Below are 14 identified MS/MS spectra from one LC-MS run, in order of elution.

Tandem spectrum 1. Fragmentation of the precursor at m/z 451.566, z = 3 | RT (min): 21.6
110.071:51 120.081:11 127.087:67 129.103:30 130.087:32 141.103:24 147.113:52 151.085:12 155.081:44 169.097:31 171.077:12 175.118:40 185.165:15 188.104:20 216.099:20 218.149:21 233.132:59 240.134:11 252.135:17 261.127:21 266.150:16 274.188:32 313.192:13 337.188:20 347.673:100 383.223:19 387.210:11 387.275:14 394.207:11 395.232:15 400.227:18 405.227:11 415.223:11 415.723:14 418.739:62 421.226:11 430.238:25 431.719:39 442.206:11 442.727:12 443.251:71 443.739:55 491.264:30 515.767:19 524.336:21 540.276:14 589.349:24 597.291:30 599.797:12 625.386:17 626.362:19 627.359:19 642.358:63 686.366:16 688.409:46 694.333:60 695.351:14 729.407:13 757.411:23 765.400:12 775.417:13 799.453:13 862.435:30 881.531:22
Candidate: GPPAPAPAPGGGGGHR - highly likely
Modifications: none; Bonds covered: 7 of 15; Source protein: Zinc finger protein, multitype 1 (Zfpm1, D4A168); Residues: 954-969; Species: Rattus norvegicus; Neutral mass: 1351.676 Da
Annotated peaks:
110.071 → imm H
127.087 → a(2)+
155.081 → b(2)+
175.118 → y(1)+
240.134 → int APA
252.135 → b(3)+
266.150 → int PPA
337.188 → int PAPA
347.673 → y(8)++
431.719 → y(10)++
491.264 → b(6)+
515.767 → y(12)++
597.291 → y(7)+
599.797 → y(14)++
694.333 → y(8)+
862.435 → y(10)+

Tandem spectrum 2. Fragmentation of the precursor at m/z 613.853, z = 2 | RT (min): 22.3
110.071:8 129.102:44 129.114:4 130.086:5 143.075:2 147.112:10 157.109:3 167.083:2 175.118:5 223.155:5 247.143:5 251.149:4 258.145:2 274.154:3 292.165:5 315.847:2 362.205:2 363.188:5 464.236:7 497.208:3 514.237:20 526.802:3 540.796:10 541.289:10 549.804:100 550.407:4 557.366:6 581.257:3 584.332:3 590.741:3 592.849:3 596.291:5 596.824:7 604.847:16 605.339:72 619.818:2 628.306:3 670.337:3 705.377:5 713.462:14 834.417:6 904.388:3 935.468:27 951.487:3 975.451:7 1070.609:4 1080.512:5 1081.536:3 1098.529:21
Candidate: RNQDRPSLLK - highly likely
Modifications: none; Bonds covered: 3 of 9; Source protein: Ceramide synthase 2 (Cers2, Q3T1K1); Residues: 113-122; Species: Rattus norvegicus; Neutral mass: 1225.691 Da
Annotated peaks:
129.102 → y(1)-H2O+
129.114 → a(1)+
130.086 → y(1)-NH3+
147.112 → y(1)+
497.208 → b(4)-NH3+
514.237 → b(4)+
526.802 → y(9)-H2O++
540.796 → b(9)++
557.366 → y(5)+
604.847 → precursor-H2O++
605.339 → precursor-NH3++
670.337 → b(5)+
713.462 → y(6)+

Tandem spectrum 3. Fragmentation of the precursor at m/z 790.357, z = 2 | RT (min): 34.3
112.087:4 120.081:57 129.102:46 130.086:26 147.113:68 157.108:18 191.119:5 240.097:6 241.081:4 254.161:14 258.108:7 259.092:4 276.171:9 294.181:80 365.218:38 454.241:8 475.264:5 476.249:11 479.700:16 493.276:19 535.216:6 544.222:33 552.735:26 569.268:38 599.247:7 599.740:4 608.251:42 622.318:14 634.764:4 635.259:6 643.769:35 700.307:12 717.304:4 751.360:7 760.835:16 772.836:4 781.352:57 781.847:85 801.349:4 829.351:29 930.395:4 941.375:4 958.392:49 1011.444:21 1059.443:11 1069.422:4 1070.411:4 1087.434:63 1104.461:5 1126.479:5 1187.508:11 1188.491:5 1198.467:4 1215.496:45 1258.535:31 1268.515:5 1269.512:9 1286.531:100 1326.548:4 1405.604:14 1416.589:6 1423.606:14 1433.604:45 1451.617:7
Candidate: RPAEDMEEEQAFK - almost certain
Modifications: none; Bonds covered: 11 of 12; Neutral mass: 1578.699 Da
Annotated peaks:
112.087 → imm R-NH3
120.081 → imm F
129.102 → y(1)-H2O+
130.086 → y(1)-NH3+
147.113 → y(1)+
240.097 → int EQ-H2O
241.081 → int EE-H2O
254.161 → b(2)+
258.108 → int EQ
259.092 → int EE
276.171 → y(2)-H2O+
294.181 → y(2)+
365.218 → y(3)+
454.241 → b(4)+
475.264 → y(4)-H2O+
476.249 → y(4)-NH3+
479.700 → b(8)++
493.276 → y(4)+
535.216 → b(9)-H2O++
544.222 → b(9)++
569.268 → b(5)+
599.247 → b(10)-H2O++
599.740 → b(10)-NH3++
608.251 → b(10)++
622.318 → y(5)+
634.764 → b(11)-H2O++
635.259 → b(11)-NH3++
643.769 → b(11)++
700.307 → b(6)+
717.304 → b(12)++
751.360 → y(6)+
781.352 → precursor-H2O++
781.847 → precursor-NH3++
829.351 → b(7)+
930.395 → a(8)+
941.375 → b(8)-NH3+
958.392 → b(8)+
1011.444 → y(8)+
1059.443 → a(9)+
1069.422 → b(9)-H2O+
1070.411 → b(9)-NH3+
1087.434 → b(9)+
1126.479 → y(9)+
1198.467 → b(10)-NH3+
1215.496 → b(10)+
1258.535 → a(11)+
1268.515 → b(11)-H2O+
1269.512 → b(11)-NH3+
1286.531 → b(11)+
1326.548 → y(11)+
1405.604 → y(12)-H2O+
1423.606 → y(12)+
1433.604 → b(12)+

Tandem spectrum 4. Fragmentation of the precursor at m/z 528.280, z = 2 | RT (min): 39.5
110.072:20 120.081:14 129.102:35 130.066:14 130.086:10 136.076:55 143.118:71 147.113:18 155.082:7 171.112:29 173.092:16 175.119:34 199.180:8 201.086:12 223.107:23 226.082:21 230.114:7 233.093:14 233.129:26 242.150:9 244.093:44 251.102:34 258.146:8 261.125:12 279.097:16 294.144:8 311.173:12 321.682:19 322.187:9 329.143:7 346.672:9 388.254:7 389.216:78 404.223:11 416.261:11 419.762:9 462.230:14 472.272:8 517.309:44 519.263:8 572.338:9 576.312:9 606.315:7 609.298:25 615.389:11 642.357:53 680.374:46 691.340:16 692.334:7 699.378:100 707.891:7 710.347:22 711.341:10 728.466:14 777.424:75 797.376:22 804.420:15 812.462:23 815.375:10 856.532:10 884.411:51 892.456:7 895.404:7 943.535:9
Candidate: ENIGPELQR - almost certain
Modifications: none; Bonds covered: 5 of 8; Source protein: Xaa-Pro aminopeptidase 2 (Xpnpep2, Q99MA2); Residues: 623-631; Species: Rattus norvegicus; Neutral mass: 1054.545 Da
Annotated peaks:
175.119 → y(1)+
226.082 → b(2)-H2O+
244.093 → b(2)+
321.682 → y(5)++
416.261 → y(3)+
642.357 → y(5)+
699.378 → y(6)+
812.462 → y(7)+

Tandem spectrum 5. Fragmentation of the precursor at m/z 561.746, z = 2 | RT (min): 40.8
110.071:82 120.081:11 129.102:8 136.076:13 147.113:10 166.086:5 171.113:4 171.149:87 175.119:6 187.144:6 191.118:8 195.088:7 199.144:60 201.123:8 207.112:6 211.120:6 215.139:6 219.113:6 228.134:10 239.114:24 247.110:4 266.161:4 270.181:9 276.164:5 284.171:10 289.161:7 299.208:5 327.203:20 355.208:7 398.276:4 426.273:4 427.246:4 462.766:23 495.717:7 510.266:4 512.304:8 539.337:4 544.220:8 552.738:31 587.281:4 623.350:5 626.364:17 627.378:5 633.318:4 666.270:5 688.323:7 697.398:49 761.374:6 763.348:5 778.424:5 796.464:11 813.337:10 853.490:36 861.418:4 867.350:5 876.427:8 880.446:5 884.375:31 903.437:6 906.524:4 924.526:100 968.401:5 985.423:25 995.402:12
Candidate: HTAFIC(mmts)DRN - almost certain
Modifications: methylthio (MMTS) blocking on C6; Bonds covered: 6 of 8; Source protein: Phosphopantothenate--cysteine ligase (Ppcs, D4A6X7); Residues: 303-311; Species: Rattus norvegicus; Neutral mass: 1121.477 Da
Annotated peaks:
110.071 → imm H
120.081 → imm F
211.120 → a(2)+
239.114 → b(2)+
289.161 → y(2)+
495.717 → b(8)++
552.738 → precursor-H2O++
666.270 → y(5)+
813.337 → y(6)+
867.350 → y(7)-NH3+
884.375 → y(7)+
968.401 → y(8)-NH3+
985.423 → y(8)+
Likely also present: VVAGVASALAHK (2+), giving y(1)+ 147.113, b(2)+ 199.144, b(3)+ 270.181, y(2)+ 284.171, b(4)+ 327.203, y(3)+ 355.208, b(5)+ 426.273, y(6)+ 626.364, y(7)+ 697.398, y(8)+ 796.464, y(9)+ 853.490, y(10)+ 924.526

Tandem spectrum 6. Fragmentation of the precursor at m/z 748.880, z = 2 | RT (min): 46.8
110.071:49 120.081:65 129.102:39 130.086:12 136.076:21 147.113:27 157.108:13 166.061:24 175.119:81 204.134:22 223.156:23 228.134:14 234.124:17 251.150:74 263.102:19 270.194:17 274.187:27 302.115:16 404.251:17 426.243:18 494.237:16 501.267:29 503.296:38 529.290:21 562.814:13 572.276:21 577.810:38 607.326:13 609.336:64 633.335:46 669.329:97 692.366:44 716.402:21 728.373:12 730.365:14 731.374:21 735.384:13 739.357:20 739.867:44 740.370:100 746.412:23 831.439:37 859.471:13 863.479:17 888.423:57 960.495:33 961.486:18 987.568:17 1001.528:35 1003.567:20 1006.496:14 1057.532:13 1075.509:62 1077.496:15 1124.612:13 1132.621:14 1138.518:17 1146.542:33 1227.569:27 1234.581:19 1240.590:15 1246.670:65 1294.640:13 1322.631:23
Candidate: RLPYNEDSYLAR - highly likely
Modifications: none; Bonds covered: 4 of 11; Source protein: Fatty acid desaturase 6 (Fads6, D3ZEE9); Residues: 306-317; Species: Rattus norvegicus; Neutral mass: 1495.745 Da
Annotated peaks:
136.076 → imm Y
157.108 → y(1)-H2O+
175.119 → y(1)+
270.194 → b(2)+
609.336 → y(5)+
739.867 → precursor-H2O++
740.370 → precursor-NH3++
888.423 → b(7)+
1138.518 → b(9)+
1227.569 → y(10)+
1234.581 → b(10)-NH3+
1294.640 → a(11)+
1322.631 → b(11)+

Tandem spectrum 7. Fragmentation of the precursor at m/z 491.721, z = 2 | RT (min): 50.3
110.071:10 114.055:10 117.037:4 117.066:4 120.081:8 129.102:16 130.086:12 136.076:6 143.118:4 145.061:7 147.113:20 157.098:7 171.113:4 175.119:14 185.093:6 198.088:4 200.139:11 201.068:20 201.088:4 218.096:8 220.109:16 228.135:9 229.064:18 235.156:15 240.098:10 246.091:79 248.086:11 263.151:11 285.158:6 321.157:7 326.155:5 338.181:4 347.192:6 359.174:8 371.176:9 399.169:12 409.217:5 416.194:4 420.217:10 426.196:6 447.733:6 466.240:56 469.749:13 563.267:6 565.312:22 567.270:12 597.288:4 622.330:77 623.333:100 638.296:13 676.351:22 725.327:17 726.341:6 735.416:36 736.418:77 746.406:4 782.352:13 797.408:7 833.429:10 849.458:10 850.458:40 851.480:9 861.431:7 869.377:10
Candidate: (ac)-ASGSAC(mmts)TAVK - highly likely
Modifications: acetylation on the N-terminus and methylthio (MMTS) blocking on C6; Bonds covered: 6 of 9; Source protein: S-methyl-5'-thioadenosine phosphorylase (Mtap, Q7TP15); Residues: 39-48; Species: Rattus norvegicus; Neutral mass: 981.427 Da
Annotated peaks:
114.055 → b(1)+
129.102 → y(1)-H2O+
130.086 → y(1)-NH3+
147.113 → y(1)+
201.088 → b(2)+
240.098 → b(3)-H2O+
426.196 → y(9)-H2O++
567.270 → y(5)+
638.296 → y(6)+
725.327 → y(7)+
782.352 → y(8)+
869.377 → y(9)+

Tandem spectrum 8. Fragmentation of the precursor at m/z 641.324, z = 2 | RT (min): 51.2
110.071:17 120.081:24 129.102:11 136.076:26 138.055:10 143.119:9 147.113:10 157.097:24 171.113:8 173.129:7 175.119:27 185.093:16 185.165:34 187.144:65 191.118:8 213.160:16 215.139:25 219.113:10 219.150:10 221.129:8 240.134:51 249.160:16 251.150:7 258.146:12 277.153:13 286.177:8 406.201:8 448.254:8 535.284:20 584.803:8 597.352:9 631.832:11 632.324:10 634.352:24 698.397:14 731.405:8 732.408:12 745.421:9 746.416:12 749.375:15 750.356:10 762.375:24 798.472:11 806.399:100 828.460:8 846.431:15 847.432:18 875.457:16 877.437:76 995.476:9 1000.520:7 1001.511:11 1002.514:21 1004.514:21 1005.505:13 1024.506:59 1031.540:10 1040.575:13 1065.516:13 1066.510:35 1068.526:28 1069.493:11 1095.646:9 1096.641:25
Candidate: GTVFAGDVSSSVR - almost certain
Modifications: none; Bonds covered: 8 of 12; Neutral mass: 1280.633 Da
Annotated peaks:
120.081 → imm F
175.119 → y(1)+
240.134 → b(3)-H2O+
258.146 → b(3)+
448.254 → y(4)+
535.284 → y(5)+
632.324 → precursor-H2O++
634.352 → y(6)+
749.375 → y(7)+
806.399 → y(8)+
877.437 → y(9)+
1024.506 → y(10)+

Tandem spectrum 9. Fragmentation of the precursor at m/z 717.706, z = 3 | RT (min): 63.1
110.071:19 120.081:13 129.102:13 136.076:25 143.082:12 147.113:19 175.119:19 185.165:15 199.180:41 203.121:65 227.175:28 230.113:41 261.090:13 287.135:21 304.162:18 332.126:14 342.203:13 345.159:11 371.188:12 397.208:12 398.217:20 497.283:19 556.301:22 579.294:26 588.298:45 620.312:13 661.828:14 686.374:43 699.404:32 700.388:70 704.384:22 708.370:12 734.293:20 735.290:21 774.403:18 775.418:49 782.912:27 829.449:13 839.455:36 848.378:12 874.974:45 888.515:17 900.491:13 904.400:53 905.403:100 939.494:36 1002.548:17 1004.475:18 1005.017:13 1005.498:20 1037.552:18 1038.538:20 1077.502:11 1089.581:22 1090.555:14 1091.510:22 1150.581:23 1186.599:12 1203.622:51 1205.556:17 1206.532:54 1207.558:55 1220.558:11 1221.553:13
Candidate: AAMEALQSQALHATSQQPLR - highly likely
Modifications: none; Bonds covered: 9 of 19; Source protein: Septin-8 (Septin8, B0BNF1); Residues: 403-422; Species: Rattus norvegicus; Neutral mass: 2150.096 Da
Annotated peaks:
110.071 → imm H
143.082 → b(2)+
175.119 → y(1)+
661.828 → b(13)++
774.403 → y(14)-NH3++
782.912 → y(14)++
829.449 → y(7)+
839.455 → y(15)++
874.974 → y(16)++
900.491 → y(8)+
939.494 → y(17)++
1005.017 → y(18)++
1037.552 → y(9)+
Likely also present: MVNSNLASVEELK (2+), giving y(1)+ 147.113, b(3)+ 345.159, y(6)+ 704.384, y(7)+ 775.418, y(9)+ 1002.548, y(10)+ 1089.581, y(11)+ 1203.622

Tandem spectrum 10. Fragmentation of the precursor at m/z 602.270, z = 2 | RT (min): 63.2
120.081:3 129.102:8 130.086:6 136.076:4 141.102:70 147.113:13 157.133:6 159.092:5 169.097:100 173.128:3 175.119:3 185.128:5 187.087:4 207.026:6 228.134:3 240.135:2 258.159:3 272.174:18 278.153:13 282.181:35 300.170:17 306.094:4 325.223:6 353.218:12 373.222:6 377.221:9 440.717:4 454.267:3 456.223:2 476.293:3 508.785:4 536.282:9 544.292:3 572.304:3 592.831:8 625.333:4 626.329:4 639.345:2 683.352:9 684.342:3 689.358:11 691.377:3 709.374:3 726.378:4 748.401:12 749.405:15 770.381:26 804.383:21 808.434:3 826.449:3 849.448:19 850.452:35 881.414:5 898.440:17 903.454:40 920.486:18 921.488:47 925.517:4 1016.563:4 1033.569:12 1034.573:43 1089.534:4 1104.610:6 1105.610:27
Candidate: C(mmts)GVQSFYTPR - highly likely
Modifications: methylthio (MMTS) blocking on C1; Bonds covered: 8 of 9; Source protein: Centromere protein V (Cenpv, D4A9A3); Residues: 194-203; Species: Rattus norvegicus; Neutral mass: 1202.525 Da
Annotated peaks:
120.081 → imm F
136.076 → imm Y
175.119 → y(1)+
207.026 → b(2)+
272.174 → y(2)+
306.094 → b(3)+
373.222 → y(3)+
440.717 → y(7)-H2O++
536.282 → y(4)+
683.352 → y(5)+
770.381 → y(6)+
881.414 → y(7)-NH3+
898.440 → y(7)+

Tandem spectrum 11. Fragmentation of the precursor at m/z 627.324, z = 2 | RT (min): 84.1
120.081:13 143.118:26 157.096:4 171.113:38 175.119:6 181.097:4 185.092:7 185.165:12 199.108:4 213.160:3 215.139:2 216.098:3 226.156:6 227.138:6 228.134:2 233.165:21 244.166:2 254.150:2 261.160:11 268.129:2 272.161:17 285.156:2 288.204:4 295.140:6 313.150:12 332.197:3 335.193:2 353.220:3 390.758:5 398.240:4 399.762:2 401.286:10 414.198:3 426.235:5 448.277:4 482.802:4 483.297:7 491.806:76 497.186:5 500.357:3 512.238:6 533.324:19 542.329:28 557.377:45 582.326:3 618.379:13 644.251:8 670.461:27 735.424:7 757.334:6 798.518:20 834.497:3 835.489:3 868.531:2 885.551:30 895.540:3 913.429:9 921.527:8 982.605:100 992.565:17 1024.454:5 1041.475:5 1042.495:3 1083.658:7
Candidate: LVQGVIFSC(mmts)GGK - highly likely
Modifications: methylthio (MMTS) blocking on C9; Bonds covered: 7 of 11; Source protein: Long-chain-fatty-acid--CoA ligase 5 (Acsl5, O88813); Residues: 314-325; Species: Rattus norvegicus; Neutral mass: 1252.633 Da
Annotated peaks:
120.081 → imm F
185.165 → a(2)+
213.160 → b(2)+
261.160 → y(3)+
398.240 → b(4)+
497.186 → y(5)+
512.238 → y(10)-H2O++
644.251 → y(6)+
757.334 → y(7)+
913.429 → y(9)+
1024.454 → y(10)-NH3+
1041.475 → y(10)+
Likely also present: FLASVSTVLTSK (2+), giving b(3)+ 332.197, y(3)+ 335.193, y(4)+ 448.277, y(7)+ 735.424, y(8)+ 834.497, y(9)+ 921.527, y(10)+ 992.565

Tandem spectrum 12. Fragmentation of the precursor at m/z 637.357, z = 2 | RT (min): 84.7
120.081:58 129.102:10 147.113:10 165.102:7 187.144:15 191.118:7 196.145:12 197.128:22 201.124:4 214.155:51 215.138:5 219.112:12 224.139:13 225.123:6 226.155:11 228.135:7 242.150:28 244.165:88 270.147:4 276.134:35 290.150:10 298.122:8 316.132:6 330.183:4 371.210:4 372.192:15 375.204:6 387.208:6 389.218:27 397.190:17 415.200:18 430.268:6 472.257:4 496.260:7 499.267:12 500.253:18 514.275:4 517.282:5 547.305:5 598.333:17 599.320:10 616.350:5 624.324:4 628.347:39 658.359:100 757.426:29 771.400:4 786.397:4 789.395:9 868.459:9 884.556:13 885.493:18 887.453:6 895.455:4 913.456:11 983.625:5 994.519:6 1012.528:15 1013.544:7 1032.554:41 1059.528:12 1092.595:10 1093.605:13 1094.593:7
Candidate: QLFQVPMSVPK - almost certain
Modifications: none; Bonds covered: 7 of 10; Source protein: Glutathione S-transferase kappa 1 (Gstk1, P24473); Residues: 75-85; Species: Rattus norvegicus; Neutral mass: 1272.699 Da
Annotated peaks:
120.081 → imm F
129.102 → y(1)-H2O+
147.113 → y(1)+
197.128 → int VP
214.155 → a(2)+
224.139 → b(2)-H2O+
225.123 → b(2)-NH3+
226.155 → y(2)-H2O+
228.135 → int QV
242.150 → b(2)+
244.165 → y(2)+
276.134 → int FQ
298.122 → int PMS-H2O
316.132 → int PMS
371.210 → b(3)-H2O+
372.192 → b(3)-NH3+
375.204 → int FQV
389.218 → b(3)+
415.200 → int VPMS
430.268 → y(4)+
472.257 → int FQVP
499.267 → b(4)-H2O+
500.253 → b(4)-NH3+
517.282 → b(4)+
598.333 → b(5)-H2O+
599.320 → b(5)-NH3+
616.350 → b(5)+
628.347 → precursor-H2O++
658.359 → y(6)+
757.426 → y(7)+
868.459 → y(8)-NH3+
885.493 → y(8)+
913.456 → b(8)-H2O+
1012.528 → b(9)-H2O+
1032.554 → y(9)+

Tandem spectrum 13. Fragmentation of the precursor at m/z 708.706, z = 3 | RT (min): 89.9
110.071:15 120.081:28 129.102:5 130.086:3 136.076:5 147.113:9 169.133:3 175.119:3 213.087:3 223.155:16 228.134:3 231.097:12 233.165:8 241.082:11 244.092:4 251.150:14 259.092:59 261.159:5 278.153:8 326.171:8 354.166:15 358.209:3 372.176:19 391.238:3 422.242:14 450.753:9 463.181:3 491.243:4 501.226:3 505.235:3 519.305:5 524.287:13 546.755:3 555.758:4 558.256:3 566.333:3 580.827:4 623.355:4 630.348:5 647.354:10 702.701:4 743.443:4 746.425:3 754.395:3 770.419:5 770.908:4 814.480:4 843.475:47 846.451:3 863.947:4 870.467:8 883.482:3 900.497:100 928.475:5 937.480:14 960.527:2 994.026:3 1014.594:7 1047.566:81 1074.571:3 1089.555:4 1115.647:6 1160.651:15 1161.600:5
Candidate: HIFWGSGSHTLSALVENLR - almost certain
Modifications: none; Bonds covered: 9 of 18; Source protein: Transferrin receptor protein 1 (Tfrc, Q99376); Residues: 700-718; Species: Rattus norvegicus; Neutral mass: 2123.096 Da
Annotated peaks:
110.071 → imm H
120.081 → imm F
175.119 → y(1)+
223.155 → a(2)+
251.150 → b(2)+
505.235 → b(9)++
546.755 → b(10)-H2O++
555.758 → b(10)++
702.701 → precursor-H2O+++
743.443 → y(6)+
770.908 → y(15)++
814.480 → y(7)+
863.947 → y(16)++
928.475 → y(17)-H2O++
937.480 → y(17)++
994.026 → y(18)++
1014.594 → y(9)+
1115.647 → y(10)+

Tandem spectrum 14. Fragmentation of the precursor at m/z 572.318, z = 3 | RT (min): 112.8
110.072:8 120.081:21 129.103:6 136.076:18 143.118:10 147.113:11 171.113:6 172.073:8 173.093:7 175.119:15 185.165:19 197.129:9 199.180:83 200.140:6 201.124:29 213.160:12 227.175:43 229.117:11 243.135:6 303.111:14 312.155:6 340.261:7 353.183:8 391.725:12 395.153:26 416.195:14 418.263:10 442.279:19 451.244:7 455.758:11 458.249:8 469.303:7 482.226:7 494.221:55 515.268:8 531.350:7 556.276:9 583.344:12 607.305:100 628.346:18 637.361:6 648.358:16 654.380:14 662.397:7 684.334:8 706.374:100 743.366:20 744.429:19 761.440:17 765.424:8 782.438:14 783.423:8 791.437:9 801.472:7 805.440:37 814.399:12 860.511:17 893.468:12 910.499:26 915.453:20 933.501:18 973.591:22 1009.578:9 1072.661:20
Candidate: LLLENAQQVVLVC(mmts)AR - almost certain
Modifications: methylthio (MMTS) blocking on C13; Bonds covered: 12 of 14; Source protein: Probable imidazolonepropionase (Amdhd1, D4AAV1); Residues: 92-106; Species: Rattus norvegicus; Neutral mass: 1713.932 Da
Annotated peaks:
175.119 → y(1)+
185.165 → int VL-CO
199.180 → a(2)+
213.160 → int VL
227.175 → b(2)+
243.135 → int LE
340.261 → b(3)+
395.153 → y(3)+
469.303 → b(4)+
494.221 → y(4)+
583.344 → b(5)+
607.305 → y(5)+
637.361 → b(6)-NH3+
654.380 → b(6)+
706.374 → y(6)+
782.438 → b(7)+
805.440 → y(7)+
893.468 → b(8)-NH3+
910.499 → b(8)+
933.501 → y(8)+
Likely also present: LLGNMIVIVLGHHLGK (3+), giving y(1)+ 147.113, y(6)+ 648.358, y(7)+ 761.440, y(8)+ 860.511, y(9)+ 973.591, y(10)+ 1072.661

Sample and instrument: The origin of the sample is Rattus norvegicus. The protease used was trypsin. MS instrument: Orbitrap Exploris 480 | fragmentation: HCD.